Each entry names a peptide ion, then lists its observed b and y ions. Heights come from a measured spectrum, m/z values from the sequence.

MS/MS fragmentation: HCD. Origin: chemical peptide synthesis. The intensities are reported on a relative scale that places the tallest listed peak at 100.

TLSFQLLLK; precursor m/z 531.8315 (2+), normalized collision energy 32
147.113 8 y1
215.139 36 b2
260.197 9 y2
302.171 4 b3
373.281 11 y3
486.365 9 y4
614.424 9 y5
761.492 13 y6
848.524 100 y7
961.608 4 y8

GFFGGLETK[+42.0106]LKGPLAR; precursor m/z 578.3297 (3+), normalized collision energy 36
175.119 17 y1
205.097 31 b2
246.156 5 y2
352.166 3 b3
456.293 16 y4
462.803 10 y8(2+)
513.314 100 y5
577.848 19 y10(2+)
634.390 9 y11(2+)
641.409 55 y6
662.901 22 y12(2+)
691.412 65 y13(2+)
754.493 45 y7
764.946 18 y14(2+)
924.599 20 y8
1025.647 27 y9
1154.689 15 y10

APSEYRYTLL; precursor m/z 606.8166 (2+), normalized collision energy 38
132.102 12 y1
169.097 15 b2
245.186 9 y2
256.129 3 b3
571.298 3 y9(2+)
665.398 6 y5
704.336 5 b6
828.461 35 y6
957.504 27 y7
968.447 7 b8
1044.536 100 y8
1081.531 2 b9
1141.589 9 y9

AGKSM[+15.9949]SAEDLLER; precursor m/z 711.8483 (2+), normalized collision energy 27
175.119 26 y1
257.161 36 b3
304.162 13 y2
344.193 26 b4
417.246 11 y3
491.228 20 b5
530.330 46 y4
578.260 15 b6
645.357 22 y5
647.819 73 y11(2+)
649.297 10 b7
676.330 40 y12(2+)
774.399 29 y6
778.340 12 b8
845.436 29 y7
893.367 26 b9
932.468 62 y8
1006.451 4 b10
1079.504 32 y9
1119.535 4 b11
1166.536 100 y10
1248.578 10 b12

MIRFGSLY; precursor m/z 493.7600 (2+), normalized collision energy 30
182.081 100 y1
245.132 4 b2
295.165 12 y2
346.681 4 b6(2+)
401.233 10 b3
605.323 6 b5
692.355 78 b6
742.388 29 y6
805.439 95 b7
855.472 16 y7

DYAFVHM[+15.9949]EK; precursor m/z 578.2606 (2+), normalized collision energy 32
147.113 6 y1
276.155 4 y2
279.098 100 b2
280.628 3 y4(2+)
330.163 7 y5(2+)
350.135 62 b3
403.697 17 y6(2+)
423.191 28 y3
439.215 33 y7(2+)
497.203 7 b4
520.747 9 y8(2+)
560.250 57 y4
659.318 40 y5
733.330 3 b6
806.387 40 y6
877.424 40 y7

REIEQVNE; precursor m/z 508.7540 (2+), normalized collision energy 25
148.060 22 y1
262.103 54 y2
286.151 2 b2
328.672 19 b5(2+)
361.172 4 y3
378.206 8 b6(2+)
399.235 11 b3
435.227 3 b7(2+)
489.230 1 y4
528.278 22 b4
656.336 79 b5
755.405 100 b6
869.448 24 b7

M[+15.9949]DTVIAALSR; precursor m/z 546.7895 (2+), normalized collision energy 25
175.119 4 y1
262.151 11 y2
263.070 61 b2
364.117 25 b3
375.235 15 y3
446.272 22 y4
463.186 20 b4
517.309 63 y5
576.270 10 b5
630.393 100 y6
647.307 4 b6
718.344 4 b7
729.462 44 y7
830.509 42 y8
831.428 3 b8
945.536 12 y9

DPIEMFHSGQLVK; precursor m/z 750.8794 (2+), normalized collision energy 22
147.113 9 y1
213.087 3 b2
246.181 5 y2
326.171 7 b3
359.265 2 y3
455.214 14 b4
544.345 3 y5
571.750 2 b10(2+)
586.254 9 b5
588.298 9 y10(2+)
628.292 7 b11(2+)
631.377 9 y6
644.840 7 y11(2+)
677.827 2 b12(2+)
693.366 100 y12(2+)
733.323 9 b6
768.436 13 y7
870.381 7 b7
915.505 14 y8
957.413 3 b8
1046.545 14 y9
1142.494 6 b10
1175.588 16 y10
1255.578 8 b11
1288.672 3 y11
1354.646 12 b12